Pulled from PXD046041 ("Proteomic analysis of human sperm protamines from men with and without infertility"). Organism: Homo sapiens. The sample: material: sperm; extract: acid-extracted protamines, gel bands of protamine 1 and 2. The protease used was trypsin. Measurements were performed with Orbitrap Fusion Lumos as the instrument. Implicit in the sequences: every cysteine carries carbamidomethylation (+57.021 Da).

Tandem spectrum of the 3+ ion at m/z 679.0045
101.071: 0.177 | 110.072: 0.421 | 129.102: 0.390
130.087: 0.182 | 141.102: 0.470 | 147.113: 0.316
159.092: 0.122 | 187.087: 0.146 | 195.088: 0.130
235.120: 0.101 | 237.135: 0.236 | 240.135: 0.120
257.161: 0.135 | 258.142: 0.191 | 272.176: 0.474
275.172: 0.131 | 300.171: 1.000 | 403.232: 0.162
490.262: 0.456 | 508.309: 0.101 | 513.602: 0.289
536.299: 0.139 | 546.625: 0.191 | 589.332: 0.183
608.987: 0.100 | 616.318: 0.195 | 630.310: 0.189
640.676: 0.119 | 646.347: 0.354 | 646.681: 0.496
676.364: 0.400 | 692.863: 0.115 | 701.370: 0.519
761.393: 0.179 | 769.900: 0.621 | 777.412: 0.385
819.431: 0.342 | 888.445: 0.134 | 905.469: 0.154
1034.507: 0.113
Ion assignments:
* 300.171 = b2
* 769.900 = y15-H3PO4++
* 701.370 = y14-H3PO4++
* 646.681 = precursor-H3PO4+++ isotope
* 272.176 = a2
* 490.262 = y5
* 110.072 = H immonium
* 676.364 = y7
* 129.102 = y1-H2O
* 777.412 = y8
* 646.347 = precursor-H3PO4+++
* 819.431 = y16-H3PO4++
* 147.113 = y1
* 237.135 = int VH
* 616.318 = y12-H3PO4++
* 258.142 = y2-NH3
* 589.332 = y6
* 130.087 = y1-NH3
* 101.071 = Q immonium
* 403.232 = y4
* 905.469 = y9
* 536.299 = b4
* 257.161 = y2-H2O
* 888.445 = y9-NH3
* 275.172 = y2
* 195.088 = int HG
* 159.092 = W immonium
* 1034.507 = y10
Best candidate: LWVHGLS(ph)KEQTSVSGAQK 0.98
Mods: phosphorylation on S7 | Monoisotopic mass: 2033.9936 Da | Share of listed intensity explained: 80% | Backbone bonds with an ion: 11 of 17 | From protein: Semenogelin-1 (SEMG1, P04279) | Position in protein: 166-183 | Protein's organism: Homo sapiens | Measured neutral mass: 2033.992 Da